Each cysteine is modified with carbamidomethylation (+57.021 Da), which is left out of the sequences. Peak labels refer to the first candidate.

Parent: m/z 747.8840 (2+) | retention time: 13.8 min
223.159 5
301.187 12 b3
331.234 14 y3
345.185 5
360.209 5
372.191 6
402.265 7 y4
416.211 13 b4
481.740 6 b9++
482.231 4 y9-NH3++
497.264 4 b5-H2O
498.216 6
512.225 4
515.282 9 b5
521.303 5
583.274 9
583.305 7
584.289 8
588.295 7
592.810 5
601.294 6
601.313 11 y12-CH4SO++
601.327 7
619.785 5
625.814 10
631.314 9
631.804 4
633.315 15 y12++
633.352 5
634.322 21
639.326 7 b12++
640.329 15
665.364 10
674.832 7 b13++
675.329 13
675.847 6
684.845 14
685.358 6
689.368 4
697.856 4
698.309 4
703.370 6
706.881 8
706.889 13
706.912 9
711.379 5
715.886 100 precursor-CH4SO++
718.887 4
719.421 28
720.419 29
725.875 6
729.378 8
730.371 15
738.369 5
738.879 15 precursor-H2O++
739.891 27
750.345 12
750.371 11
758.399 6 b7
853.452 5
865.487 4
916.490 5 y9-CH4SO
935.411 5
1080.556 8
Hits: {"TKADVDKM(+15.99)GMALAK": "medium", "TKADVDKMGM(+15.99)ALAK": "very low"}
Localization is not certain.

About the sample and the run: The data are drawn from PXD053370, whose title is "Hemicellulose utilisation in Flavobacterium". Sample from Flavobacterium sp. F52. Protein cleavage by trypsin. Acquisition instrument: Orbitrap Fusion.